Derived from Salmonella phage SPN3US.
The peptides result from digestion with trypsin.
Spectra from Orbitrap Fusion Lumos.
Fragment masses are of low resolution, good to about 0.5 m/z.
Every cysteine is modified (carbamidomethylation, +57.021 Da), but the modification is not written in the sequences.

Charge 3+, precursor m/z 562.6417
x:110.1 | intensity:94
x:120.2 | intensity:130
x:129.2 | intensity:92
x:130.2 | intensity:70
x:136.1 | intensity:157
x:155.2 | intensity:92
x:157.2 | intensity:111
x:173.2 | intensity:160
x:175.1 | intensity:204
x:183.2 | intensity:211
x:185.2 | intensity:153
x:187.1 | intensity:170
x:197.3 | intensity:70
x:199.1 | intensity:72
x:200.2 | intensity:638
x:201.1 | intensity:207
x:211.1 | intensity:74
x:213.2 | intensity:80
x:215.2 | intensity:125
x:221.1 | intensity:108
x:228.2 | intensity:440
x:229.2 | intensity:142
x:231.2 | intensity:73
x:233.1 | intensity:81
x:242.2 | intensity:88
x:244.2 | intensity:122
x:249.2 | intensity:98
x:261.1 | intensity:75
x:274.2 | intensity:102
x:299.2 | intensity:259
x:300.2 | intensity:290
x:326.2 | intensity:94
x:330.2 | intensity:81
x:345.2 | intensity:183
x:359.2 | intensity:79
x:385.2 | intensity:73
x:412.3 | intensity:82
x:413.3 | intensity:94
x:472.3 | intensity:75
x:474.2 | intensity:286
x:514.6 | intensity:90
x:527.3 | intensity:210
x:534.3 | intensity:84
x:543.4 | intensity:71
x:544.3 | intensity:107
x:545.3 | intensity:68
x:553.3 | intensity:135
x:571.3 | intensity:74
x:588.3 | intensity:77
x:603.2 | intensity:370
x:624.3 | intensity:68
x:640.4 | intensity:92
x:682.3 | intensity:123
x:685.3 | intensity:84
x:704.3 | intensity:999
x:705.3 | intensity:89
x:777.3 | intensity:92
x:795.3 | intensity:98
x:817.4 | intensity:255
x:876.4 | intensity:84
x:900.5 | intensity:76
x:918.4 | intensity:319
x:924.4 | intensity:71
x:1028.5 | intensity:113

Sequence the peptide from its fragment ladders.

Given a precursor m/z of 562.6417 and a charge of 3+, the neutral mass equals 1684.903 Da.

The y series goes from the C-terminus, and its starting value is water plus a proton (19.018):
y1 175.1: +156.1 = R
y2 274.2: +99.1 = V
y3 345.2: +71.0 = A
y4 474.2: +129.0 = E
y5 603.2: +129.0 = E
y6 704.3: +101.1 = T
y7 817.4: +113.1 = L/I
y8 918.4: +101.0 = T
From the end of the y ladder to the whole peptide (MH+): 767.5 = a gap that this step does not resolve

b series read N-terminus first; origin at a proton (1.007):
b2 228.2: +227.2 = a gap that could be A + R, or K/Q + V, or L/I + N
b3 299.2: +71.0 = A
b4 412.3: +113.1 = L/I
b5 527.3: +115.0 = D
b6 640.4: +113.1 = L/I

From b 640.4, y 918.4 and the neutral mass: 128.1 = K/Q

Partial sequence: [227.2]ALDL(K/Q)TLTEEAVR. Each L may be isoleucine.

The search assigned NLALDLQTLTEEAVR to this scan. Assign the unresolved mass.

Gap 227.2 -> NL (227.127)
The peptide's calculated mass is 1684.900 Da.

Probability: 99%
Peak assignments: 175.1 [y1], 274.2 [y2], 345.2 [y3], 173.2 [y3²⁺], 474.2 [y4], 603.2 [y5], 704.3 [y6], 817.4 [y7], 918.4 [y8], 228.2 [b2], 299.2 [b3], 412.3 [b4], 527.3 [b5], 640.4 [b6], 385.2 [b7²⁺], 900.5 [y8-H2O], 1028.5 [y9-H2O], 571.3 [y10-H2O²⁺], 211.1 [b2-NH3], 200.2 [a2], 705.3 [y6+i]